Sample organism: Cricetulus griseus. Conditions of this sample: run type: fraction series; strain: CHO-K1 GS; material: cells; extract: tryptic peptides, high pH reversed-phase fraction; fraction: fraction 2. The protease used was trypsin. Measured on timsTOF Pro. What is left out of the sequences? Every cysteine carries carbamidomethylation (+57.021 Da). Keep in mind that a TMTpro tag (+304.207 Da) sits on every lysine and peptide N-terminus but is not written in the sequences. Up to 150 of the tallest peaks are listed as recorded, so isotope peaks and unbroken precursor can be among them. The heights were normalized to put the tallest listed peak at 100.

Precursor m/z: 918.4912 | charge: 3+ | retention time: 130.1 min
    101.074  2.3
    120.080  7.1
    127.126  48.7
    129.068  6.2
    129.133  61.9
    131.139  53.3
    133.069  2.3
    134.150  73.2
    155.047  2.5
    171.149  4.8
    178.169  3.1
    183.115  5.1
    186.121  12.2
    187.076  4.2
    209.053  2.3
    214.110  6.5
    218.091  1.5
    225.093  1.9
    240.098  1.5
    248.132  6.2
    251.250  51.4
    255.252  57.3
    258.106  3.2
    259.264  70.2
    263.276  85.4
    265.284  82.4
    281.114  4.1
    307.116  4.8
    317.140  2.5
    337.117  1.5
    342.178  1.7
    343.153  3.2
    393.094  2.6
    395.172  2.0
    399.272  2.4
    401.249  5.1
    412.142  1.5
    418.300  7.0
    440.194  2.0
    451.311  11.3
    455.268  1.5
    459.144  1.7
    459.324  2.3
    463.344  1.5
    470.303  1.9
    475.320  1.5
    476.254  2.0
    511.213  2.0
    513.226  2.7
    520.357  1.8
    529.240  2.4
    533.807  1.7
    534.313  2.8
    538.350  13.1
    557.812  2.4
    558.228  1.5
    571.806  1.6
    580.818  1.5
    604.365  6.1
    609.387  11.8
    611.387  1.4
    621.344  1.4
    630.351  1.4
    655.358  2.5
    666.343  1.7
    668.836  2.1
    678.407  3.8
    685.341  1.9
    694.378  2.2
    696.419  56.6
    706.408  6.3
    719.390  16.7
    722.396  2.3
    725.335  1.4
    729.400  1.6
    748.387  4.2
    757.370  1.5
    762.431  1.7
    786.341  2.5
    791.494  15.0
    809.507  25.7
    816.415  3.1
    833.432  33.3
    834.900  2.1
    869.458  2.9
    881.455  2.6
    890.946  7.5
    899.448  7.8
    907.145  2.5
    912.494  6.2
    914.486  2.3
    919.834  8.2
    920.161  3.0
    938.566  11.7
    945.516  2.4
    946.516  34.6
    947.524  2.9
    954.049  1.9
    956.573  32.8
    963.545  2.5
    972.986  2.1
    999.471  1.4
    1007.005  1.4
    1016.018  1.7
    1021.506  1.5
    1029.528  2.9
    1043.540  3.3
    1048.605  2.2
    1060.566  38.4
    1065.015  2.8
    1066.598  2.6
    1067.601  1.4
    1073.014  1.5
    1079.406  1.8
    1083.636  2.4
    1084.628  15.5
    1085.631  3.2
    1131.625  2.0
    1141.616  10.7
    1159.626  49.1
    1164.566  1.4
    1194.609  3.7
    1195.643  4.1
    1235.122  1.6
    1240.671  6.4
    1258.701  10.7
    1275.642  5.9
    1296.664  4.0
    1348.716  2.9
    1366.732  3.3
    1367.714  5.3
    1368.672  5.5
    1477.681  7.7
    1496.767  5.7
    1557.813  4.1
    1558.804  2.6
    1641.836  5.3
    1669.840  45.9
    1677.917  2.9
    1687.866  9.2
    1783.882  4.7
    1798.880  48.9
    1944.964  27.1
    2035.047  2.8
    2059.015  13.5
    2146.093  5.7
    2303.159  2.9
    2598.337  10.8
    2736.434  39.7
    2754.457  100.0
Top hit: LGEDNINVVEGNE[-18.0106]QFISASK
Assignment confidence: 80%
Other candidates: LGEDNINVVE[-18.0106]GNEQFISASK (5%)
The peaks do not settle the modification site.
Organism: Bos taurus
Neutral mass: 2752.452 Da
Annotated peaks (best match):
imm. F 120.080
tag reporter 127.126
tag reporter 129.133
tag reporter 131.139
tag reporter 134.150
E[-18.0106]Q internal 240.098
NIN internal 342.178
b1 418.300
y1 451.311
b2 475.320
y7-H2O^2 533.807
y7-NH3^2 534.313
y2 538.350
b3 604.365
y3 609.387
y9^2 655.358
y4-H2O 678.407
y4 696.419
b4 719.390
y11^2 748.387
y5-H2O 791.494
y5 809.507
b5-NH3 816.415
b5 833.432
p-H2O^3 912.494
y6-H2O 938.566
b6 946.516
b6+i 947.524
y6 956.573
b7-NH3 1043.540
b7 1060.566
y7 1084.628
y7+i 1085.631
a8 1131.625
b8-H2O 1141.616
b8 1159.626
y8 1195.643
b9-H2O 1240.671
b9 1258.701
y10-H2O 1348.716
y10 1366.732
a13 1641.836
b13 1669.840
b15 1944.964
y16 2035.047
b19 2303.159